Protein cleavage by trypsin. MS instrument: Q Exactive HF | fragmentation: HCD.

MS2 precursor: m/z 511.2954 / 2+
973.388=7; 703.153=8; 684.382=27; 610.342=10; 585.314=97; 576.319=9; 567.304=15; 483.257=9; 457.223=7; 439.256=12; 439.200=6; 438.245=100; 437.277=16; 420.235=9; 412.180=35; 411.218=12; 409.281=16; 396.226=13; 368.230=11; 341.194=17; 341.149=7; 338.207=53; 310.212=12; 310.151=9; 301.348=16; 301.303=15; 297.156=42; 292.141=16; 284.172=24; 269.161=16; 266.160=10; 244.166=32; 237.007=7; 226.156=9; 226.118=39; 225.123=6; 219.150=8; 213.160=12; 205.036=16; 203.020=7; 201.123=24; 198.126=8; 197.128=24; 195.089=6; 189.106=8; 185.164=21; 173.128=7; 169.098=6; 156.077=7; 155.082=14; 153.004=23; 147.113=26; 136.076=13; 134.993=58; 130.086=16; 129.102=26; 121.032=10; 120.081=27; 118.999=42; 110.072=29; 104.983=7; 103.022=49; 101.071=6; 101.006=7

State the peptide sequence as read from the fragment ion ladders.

The precursor ion at m/z 511.2954 carries charge 2+, so its neutral mass is 1020.576 Da.

y series (read from the C-terminus; start 19.018, water plus a proton):
y1 147.113: +128.095 = K
y2 284.172: +137.059 = H
y3 341.194: +57.022 = G
y4 438.245: +97.051 = P
y5 585.314: +147.069 = F
y6 684.382: +99.068 = V
Gap between the last y ion and the whole peptide (MH+): 337.20 = an unread stretch

b series, reading in from the N-terminus, initial value a proton (1.007):
b? 225.123: +224.116 = an unread stretch
b? 338.207: +113.084 = L/I
b? 437.277: +99.070 = V

The steps fix [224.116]LVFPGHK, where a mass stands for residues that they leave open. L is written for L/I.

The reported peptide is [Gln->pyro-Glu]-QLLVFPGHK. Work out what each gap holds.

224.116 Da is [Gln->pyro-Glu]-QL, whose residues add up to 224.116.
Peptide mass: 1020.576 Da (calculated).

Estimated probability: 99%
Ions assigned: 101.071 imm Q | 110.072 imm H | 120.081 imm F | 129.102 y1-H2O | 130.086 y1-NH3 | 147.113 y1 | 197.128 a2 | 225.123 b2 | 266.160 y2-H2O | 284.172 y2 | 292.141 int PGH | 310.212 a3 | 338.207 b3 | 341.194 y3 | 409.281 a4 | 420.235 y4-H2O | 437.277 b4 | 438.245 y4 | 585.314 y5 | 684.382 y6